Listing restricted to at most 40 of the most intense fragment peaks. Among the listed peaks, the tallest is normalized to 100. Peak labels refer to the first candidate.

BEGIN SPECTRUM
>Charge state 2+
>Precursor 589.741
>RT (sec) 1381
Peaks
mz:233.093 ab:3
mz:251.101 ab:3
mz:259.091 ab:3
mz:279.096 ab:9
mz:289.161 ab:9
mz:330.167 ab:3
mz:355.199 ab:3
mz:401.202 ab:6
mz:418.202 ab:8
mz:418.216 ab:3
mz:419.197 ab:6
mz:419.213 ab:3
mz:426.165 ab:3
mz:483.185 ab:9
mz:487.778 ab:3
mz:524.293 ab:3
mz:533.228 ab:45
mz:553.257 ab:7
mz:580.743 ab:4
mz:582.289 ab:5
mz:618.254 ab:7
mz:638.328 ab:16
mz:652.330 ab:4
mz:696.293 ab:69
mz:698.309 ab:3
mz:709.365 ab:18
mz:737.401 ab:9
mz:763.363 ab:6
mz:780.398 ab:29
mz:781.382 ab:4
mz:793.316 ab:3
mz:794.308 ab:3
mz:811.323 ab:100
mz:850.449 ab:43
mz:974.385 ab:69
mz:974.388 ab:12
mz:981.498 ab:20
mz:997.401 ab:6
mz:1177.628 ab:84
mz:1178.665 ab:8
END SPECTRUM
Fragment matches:
* 289.161 = y(2) +NR
* 418.202 = y(3) +E
* 533.228 = y(4) +D
* 696.293 = y(5) +Y
* 811.323 = y(6) +D
* 974.385 = y(7) +Y
* 483.185 = b(4)
* 793.316 = y(6)-H2O
* 580.743 = parent-H2O++
* 251.101 = internal YD-CO
* 279.096 = internal YD
* 426.165 = internal FYD
Best hit: GFYDYDENR
ID confidence: firm, 99%
Other candidates: -
Formula: C52H67N13O19
Calculated mass: 1177.4676 Da
Explained intensity: 51%
Source protein: Multifunctional fatty acid oxidation complex subunit alpha FadJ (fadJ, A0A0H3CEI3)
Protein positions: 567-575

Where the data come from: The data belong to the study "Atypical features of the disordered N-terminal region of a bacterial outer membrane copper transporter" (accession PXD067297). The biological source of the sample is Caulobacter vibrioides NA1000. The sample: strain: NA1000; medium: PYE. Proteins were proteolysed with trypsin. Source instrument: timsTOF Pro.